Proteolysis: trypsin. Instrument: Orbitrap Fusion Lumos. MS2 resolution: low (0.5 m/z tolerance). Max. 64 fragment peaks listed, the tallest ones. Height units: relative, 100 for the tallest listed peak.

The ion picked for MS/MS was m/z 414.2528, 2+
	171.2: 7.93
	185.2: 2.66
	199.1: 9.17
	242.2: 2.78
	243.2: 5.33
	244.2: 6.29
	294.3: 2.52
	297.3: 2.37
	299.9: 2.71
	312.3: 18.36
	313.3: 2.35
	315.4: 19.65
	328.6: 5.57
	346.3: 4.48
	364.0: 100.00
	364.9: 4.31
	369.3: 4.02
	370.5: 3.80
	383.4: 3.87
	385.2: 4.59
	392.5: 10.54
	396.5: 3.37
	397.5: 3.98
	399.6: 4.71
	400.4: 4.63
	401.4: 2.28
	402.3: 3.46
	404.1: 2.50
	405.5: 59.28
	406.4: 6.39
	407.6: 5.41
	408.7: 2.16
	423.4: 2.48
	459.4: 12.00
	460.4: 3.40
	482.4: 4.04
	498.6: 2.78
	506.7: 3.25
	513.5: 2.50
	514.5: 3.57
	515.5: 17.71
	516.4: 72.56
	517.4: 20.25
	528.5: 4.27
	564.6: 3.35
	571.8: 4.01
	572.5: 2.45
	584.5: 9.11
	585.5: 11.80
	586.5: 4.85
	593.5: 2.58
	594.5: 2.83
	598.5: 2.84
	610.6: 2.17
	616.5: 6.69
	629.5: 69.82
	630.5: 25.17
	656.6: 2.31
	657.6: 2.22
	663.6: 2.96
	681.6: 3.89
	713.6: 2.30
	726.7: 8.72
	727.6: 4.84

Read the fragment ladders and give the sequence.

The precursor, m/z 414.2528 with charge state 2+, has neutral mass 826.491 Da.

y ladder, read from the C-terminal end, beginning with water plus a proton (19.018):
y 346.3: +327.3 = a gap that this step does not resolve
y 459.4: +113.1 = L/I
y 516.4: +57.0 = G
y 629.5: +113.1 = L/I
y 726.7: +97.2 = P
From the last y ion to the intact peptide (MH+): 100.8 = T

b series, reading in from the N-terminus, initial value a proton (1.007):
b2 199.1: +198.1 = a gap (could be P + T, or V + V, in either order)
b3 312.3: +113.2 = L/I
b4 369.3: +57.0 = G
b5 482.4: +113.1 = L/I
b7 681.6: +199.2 = a gap (could be A + K/Q, in either order)
MH+ minus water minus the last b ion: 127.9 = K/Q

Result: TPLGL[199.2 Da](K/Q), incomplete where a mass is shown. Leu and Ile weigh the same, so both are written L.

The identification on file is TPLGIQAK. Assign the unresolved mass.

QA weighs 199.096, for the gap of 199.2.
Whole peptide: calculated 826.491 Da, measured 826.491.

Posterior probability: 99%
Assigned peaks: y3 (346.3), y4 (459.4), y5 (516.4), y6 (629.5), y6^2+ (315.4), y7 (726.7), y7^2+ (364.0), b2 (199.1), b3 (312.3), b4 (369.3), b5 (482.4), b7 (681.6), b3-18 (294.3), b7-18 (663.6), a2 (171.2), parent-18^2+ (405.5), y4 13C (460.4), y5 13C (517.4), y6 13C (630.5), y7 13C (727.6)